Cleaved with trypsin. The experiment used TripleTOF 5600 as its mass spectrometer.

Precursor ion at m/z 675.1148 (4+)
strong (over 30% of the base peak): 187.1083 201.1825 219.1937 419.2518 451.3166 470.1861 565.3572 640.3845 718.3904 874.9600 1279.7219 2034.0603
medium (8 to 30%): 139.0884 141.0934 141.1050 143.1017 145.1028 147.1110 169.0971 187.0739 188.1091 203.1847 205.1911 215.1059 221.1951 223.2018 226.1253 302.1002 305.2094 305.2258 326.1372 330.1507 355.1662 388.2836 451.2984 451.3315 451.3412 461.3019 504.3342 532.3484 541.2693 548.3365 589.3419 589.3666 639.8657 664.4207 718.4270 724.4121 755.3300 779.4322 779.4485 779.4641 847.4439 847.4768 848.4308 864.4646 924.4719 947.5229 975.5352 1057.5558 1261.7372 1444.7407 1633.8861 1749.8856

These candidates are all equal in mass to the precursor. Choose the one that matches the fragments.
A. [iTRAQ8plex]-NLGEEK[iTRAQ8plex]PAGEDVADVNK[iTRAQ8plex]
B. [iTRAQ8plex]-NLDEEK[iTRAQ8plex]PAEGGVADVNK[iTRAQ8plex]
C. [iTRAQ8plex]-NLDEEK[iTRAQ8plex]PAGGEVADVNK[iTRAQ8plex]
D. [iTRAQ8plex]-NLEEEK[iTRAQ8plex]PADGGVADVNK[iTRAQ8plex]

A fits best. Count the b and y ions that match: 15 for A, 8 for B, 8 for C and 8 for D.

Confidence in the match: 0.99
Assigned peaks: 565.3572 y2, 1279.7219 b6, 419.2518 b1, 470.1861 int(PAGED), 451.3166 y1, 2034.0603 b14, 874.9600 b11^2, 640.3845 b6^2, 718.3904 b4, 305.2094 whole tag, 847.4439 b5, 532.3484 b2, 664.4207 y3, 169.0971 int(PA), 589.3666 b3, 548.3365 y2-17, 779.4641 y4, 1633.8861 b10, 504.3342 a2, 1261.7372 b6-18, 724.4121 b8^2